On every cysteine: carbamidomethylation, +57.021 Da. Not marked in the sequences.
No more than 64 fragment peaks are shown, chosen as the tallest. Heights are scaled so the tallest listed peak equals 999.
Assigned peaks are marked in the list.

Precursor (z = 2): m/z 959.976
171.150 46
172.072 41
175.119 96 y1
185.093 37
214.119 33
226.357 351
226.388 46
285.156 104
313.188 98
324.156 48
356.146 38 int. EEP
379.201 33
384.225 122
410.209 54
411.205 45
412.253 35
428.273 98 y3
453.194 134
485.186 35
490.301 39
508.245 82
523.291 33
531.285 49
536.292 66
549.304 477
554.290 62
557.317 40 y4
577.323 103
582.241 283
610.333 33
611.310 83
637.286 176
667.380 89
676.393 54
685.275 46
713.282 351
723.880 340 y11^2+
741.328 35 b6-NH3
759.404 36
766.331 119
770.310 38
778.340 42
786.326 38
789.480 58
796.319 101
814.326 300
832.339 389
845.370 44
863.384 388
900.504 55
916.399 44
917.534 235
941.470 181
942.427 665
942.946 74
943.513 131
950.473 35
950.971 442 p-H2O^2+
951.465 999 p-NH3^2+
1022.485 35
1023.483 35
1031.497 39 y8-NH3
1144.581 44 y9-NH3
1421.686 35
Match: QTQDWVLQSFEEPRR
Probability correct: 0.90
Modified residues: none | Formula: C84H127N25O27 | Theoretical neutral mass: 1917.9333 Da | Protein: Cingulin (CGN, Q9P2M7) | Protein positions: 268-282

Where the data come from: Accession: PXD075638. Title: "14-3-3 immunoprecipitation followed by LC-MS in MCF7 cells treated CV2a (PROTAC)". Species: Homo sapiens. The sample: strain: MCF7; material: cells; extract: pan-14-3-3 immunoprecipitation. Digestion of the proteins employed trypsin. Fragmentation was carried out by HCD, with Orbitrap Exploris 480 as the instrument.